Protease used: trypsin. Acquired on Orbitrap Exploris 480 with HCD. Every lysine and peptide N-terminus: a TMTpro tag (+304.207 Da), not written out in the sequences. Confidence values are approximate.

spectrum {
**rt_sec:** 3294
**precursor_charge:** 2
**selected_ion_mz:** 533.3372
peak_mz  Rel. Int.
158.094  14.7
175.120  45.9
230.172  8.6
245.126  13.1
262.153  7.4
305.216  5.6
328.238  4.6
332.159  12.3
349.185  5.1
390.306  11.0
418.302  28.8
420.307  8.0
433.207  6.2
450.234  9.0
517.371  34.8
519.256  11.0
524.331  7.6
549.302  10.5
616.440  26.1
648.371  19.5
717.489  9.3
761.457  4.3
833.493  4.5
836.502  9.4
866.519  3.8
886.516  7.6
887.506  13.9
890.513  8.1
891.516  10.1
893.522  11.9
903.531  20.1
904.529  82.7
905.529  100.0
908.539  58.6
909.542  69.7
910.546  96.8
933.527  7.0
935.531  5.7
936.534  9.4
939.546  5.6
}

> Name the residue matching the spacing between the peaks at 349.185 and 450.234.
The match is threonine (T): gap 101.049, residue mass 101.048.

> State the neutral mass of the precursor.
From (m/z − 1.00728) × 2 we get 1064.660 Da.

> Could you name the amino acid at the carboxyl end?
R, that is, arginine.

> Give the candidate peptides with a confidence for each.
LVVTSSR (99%)

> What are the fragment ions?
158.094 = y1-NH3, 175.120 = y1, 245.126 = y2-NH3, 262.153 = y2, 305.216 = tag ion, 332.159 = y3-NH3, 349.185 = y3, 390.306 = a1, 418.302 = b1, 433.207 = y4-NH3, 450.234 = y4, 517.371 = b2, 524.331 = precursor-H2O^2, 549.302 = y5, 616.440 = b3, 648.371 = y6, 717.489 = b4

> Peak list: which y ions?
y1, y2, y3, y4, y5 and y6.

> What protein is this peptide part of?
WD repeat-containing protein 37 (Wdr37, Q8CBE3), residues 339 to 345.